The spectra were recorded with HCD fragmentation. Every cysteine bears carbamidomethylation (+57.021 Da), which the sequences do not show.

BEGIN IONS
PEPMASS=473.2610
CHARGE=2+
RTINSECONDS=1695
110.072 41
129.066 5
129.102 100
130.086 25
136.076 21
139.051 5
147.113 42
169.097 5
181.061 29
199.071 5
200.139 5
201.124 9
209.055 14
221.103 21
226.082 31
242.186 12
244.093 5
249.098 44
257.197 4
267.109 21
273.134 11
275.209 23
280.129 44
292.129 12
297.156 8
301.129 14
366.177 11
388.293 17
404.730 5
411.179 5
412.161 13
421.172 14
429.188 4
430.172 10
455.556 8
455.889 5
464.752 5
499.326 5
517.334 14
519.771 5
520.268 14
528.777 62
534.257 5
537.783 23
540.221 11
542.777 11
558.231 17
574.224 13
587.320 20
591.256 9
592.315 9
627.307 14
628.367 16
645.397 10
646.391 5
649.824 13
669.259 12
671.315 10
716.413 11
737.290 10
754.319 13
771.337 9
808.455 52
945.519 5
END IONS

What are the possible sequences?
HYQELKK (0.99)

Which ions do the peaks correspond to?
129.102 is y1-H2O | 808.455 is y6 | 147.113 is y1 | 110.072 is imm(H) | 130.086 is y1-NH3 | 275.209 is y2 | 136.076 is imm(Y) | 388.293 is y3 | 558.231 is b4 | 628.367 is y5-NH3 | 421.172 is internal YQE | 517.334 is y4 | 301.129 is b2 | 412.161 is b3-NH3 | 540.221 is b4-H2O | 273.134 is a2 | 671.315 is b5 | 645.397 is y5 | 499.326 is y4-H2O | 945.519 is p | 411.179 is b3-H2O | 464.752 is p-NH3^2 | 534.257 is internal YQEL | 404.730 is y6^2 | 257.197 is y2-H2O | 429.188 is b3

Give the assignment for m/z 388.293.
What appears at m/z 388.293 is y3, namely the last 3 residues (LKK), charge 1+.

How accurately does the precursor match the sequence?
theoretical_mz=473.2613; error=-0.5 ppm.

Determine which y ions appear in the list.
y1, y2, y3, y4, y5 and y6.

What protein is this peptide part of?
Alpha-1,3/1,6-mannosyltransferase ALG2 (ALG2, Q9H553), residues 280 to 286.